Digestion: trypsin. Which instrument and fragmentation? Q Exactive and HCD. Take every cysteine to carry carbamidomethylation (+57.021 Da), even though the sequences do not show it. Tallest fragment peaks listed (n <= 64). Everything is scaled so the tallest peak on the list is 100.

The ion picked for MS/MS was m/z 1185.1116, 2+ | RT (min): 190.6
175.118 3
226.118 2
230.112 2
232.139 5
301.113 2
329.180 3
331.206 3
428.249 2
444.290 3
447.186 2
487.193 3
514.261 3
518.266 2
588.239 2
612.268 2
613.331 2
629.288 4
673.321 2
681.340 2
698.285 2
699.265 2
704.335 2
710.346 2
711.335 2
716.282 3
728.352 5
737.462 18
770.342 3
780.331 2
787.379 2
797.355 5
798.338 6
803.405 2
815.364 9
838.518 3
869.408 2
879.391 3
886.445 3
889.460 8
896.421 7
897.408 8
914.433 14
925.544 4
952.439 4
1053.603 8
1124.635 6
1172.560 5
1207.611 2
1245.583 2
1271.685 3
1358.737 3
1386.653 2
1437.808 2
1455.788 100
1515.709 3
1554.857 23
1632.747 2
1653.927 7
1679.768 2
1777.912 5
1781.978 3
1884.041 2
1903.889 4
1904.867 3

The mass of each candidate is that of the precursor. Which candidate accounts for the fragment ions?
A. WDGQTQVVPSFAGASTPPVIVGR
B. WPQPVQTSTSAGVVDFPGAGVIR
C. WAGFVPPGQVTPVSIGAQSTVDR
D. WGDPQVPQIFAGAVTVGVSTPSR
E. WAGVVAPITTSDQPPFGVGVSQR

Candidate A.

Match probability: 99%
Assigned peaks:
175.118 → y1
230.112 → int QT
232.139 → y2
301.113 → int DGQ
329.180 → int TQV
331.206 → y3
428.249 → int TQVV
444.290 → y4
487.193 → b4
588.239 → b5
698.285 → b6-H2O
699.265 → b6-NH3
737.462 → y7
797.355 → b7-H2O
798.338 → b7-NH3
815.364 → b7
838.518 → y8
896.421 → b8-H2O
897.408 → b8-NH3
914.433 → b8
925.544 → y9
1053.603 → y11
1124.635 → y12
1245.583 → b11
1358.737 → y14
1455.788 → y15
1554.857 → y16
1632.747 → b16
1653.927 → y17
1781.978 → y18